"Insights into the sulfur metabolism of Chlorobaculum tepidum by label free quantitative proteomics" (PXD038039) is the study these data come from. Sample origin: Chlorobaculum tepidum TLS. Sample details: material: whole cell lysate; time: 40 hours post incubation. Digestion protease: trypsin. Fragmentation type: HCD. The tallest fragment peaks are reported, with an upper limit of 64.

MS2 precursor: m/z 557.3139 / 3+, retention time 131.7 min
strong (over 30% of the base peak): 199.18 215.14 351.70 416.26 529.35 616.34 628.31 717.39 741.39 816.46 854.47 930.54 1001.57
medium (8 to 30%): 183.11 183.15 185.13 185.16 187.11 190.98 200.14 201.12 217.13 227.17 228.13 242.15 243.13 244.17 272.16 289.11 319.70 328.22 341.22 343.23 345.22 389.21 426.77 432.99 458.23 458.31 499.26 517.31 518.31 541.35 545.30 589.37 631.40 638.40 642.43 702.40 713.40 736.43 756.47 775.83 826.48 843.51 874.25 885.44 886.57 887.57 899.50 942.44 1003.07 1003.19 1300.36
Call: RQVDELLVTAEQLR
Estimated probability: 99%
Modified residues: none
Formula: C71H124N22O24
Matched intensity: 33%
Protein's organism: Chlorobaculum tepidum
Matched peaks:
ion	m/z
y3	416.26
y4	545.30
y5	616.34
y6	717.39
y7	816.46
b4	499.26
b5	628.31
b6	741.39
b7	854.47
a7	826.48
int(VTA)	272.16